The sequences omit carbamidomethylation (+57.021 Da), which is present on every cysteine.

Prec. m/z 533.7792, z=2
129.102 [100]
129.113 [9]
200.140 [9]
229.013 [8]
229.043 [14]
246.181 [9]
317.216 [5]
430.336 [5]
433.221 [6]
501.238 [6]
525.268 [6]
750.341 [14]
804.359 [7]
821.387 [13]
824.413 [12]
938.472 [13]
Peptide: KNAGTYDAKV
How sure: 90%
Not ruled out: none
Chemical formula: C46H75N13O16
Matched intensity: 34%
Bond coverage: 4 of 9
Organism: Homo sapiens
Neutral mass: 1065.544 Da
Stretches of unproven order: A3-D7, K9-V10
Interpreted peaks: {"y2": 246.181, "y3": 317.216, "prec-NH3^2": 525.268, "b7": 750.341, "b8-NH3": 804.359, "b8": 821.387, "y8": 824.413, "y9": 938.472}

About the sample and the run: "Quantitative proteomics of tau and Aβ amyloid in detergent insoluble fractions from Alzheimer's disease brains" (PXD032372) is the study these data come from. Species of origin: Homo sapiens. Conditions of this sample: material: frontal cortex; clinical group: Alzheimer's disease. Protein digestion was performed with Lys-N. Mass spectrometer: Orbitrap Eclipse. Fragmentation method: HCD.